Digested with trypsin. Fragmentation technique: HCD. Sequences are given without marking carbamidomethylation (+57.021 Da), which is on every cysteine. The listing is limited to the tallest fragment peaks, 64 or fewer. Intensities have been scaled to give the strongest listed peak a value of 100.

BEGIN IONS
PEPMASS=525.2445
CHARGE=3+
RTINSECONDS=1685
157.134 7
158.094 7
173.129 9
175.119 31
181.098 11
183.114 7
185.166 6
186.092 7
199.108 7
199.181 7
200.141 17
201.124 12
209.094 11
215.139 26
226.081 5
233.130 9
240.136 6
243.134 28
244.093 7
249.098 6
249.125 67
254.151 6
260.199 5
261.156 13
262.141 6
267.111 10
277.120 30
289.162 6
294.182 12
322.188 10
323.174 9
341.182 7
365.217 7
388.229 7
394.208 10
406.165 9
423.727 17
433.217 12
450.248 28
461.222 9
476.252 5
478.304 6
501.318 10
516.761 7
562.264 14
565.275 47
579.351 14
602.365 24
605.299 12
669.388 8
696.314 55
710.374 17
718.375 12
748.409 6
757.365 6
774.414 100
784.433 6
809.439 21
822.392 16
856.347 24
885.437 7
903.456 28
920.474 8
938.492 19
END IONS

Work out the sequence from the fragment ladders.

The precursor has m/z 525.2445 and charge 3+, which gives a neutral mass of 1572.712 Da.

From a start of water plus a proton (19.018), the y ions read from the C-terminal end:
y1 175.119: +156.101 = R
y2 322.188: +147.069 = F
y3 450.248: +128.060 = Q
y4 565.275: +115.027 = D
y5 696.314: +131.039 = M
y6 856.347: +160.033 = C(+57.02)
MH+ exceeds the last y ion by 717.37, corresponding to unidentified residues

b ladder from the N-terminus, baseline proton = 1.007:
b2 200.141: +199.134 = a gap (could be A + K, in either order)
b4 476.252: +276.111 = a gap (could be E + F, in either order)
b5 605.299: +129.047 = E
b6 718.375: +113.076 = L/I

Reading, N- to C-terminus: [gap 199.134][gap 276.111]ELCMDQFR (unresolved stretches are given as masses). L is written for L/I.

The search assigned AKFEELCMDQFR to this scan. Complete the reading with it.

The gap of 199.134 is AK, calculated 199.132.
The gap of 276.111 is FE, calculated 276.111.
The peptide's calculated mass is 1572.706 Da.

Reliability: very high
Explained peaks: y1+ 175.119 | y2+ 322.188 | y3+ 450.248 | y4+ 565.275 | y5+ 696.314 | y6+ 856.347 | b2+ 200.141 | b4+ 476.252 | b5+ 605.299 | b6+ 718.375 | y1-NH3+ 158.094 | y3-NH3+ 433.217 | b2-NH3+ 183.114 | FEE internal 406.165